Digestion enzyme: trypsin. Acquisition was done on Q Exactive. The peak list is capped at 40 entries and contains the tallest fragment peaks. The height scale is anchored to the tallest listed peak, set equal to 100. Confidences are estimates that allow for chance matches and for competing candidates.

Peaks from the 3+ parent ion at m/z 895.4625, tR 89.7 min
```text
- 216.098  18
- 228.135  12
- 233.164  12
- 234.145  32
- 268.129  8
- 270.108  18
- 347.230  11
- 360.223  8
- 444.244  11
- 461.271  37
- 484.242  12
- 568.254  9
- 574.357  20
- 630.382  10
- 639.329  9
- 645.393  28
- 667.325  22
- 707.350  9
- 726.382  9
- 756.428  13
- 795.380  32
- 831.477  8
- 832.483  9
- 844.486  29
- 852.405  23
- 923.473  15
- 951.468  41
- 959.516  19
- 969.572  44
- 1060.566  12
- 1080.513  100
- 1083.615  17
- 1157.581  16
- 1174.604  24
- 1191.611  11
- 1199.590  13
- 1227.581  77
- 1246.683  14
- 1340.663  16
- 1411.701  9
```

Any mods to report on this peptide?
No, none to report.

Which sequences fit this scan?
MIEHGVQGVEFIAVNTDAQALNLSK
How sure: 99%

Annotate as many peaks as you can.
ion	m/z
int(NT)	216.10
int(VQ)	228.14
y2	234.15
y3	347.23
y4-NH3	444.24
y4	461.27
b5	568.25
y5	574.36
a6	639.33
y6	645.39
b6	667.33
y7-NH3	756.43
b7	795.38
y8	844.49
b8	852.41
a9	923.47
b9	951.47
y9	959.52
y10	1060.57
b10	1080.51
y11-NH3	1157.58
y11	1174.60
a11	1199.59
b11	1227.58
b12	1340.66
b13	1411.70

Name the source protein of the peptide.
Cell division protein FtsZ (ftsZ, A0A0B6AKV2), residues 30 to 54.

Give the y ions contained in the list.
y2, y3, y4, y5, y6, y8, y9, y10 and y11.

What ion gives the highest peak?
The ion b10 accounts for m/z 1080.513: the first 10 residues (MIEHGVQGVE), charge 1+.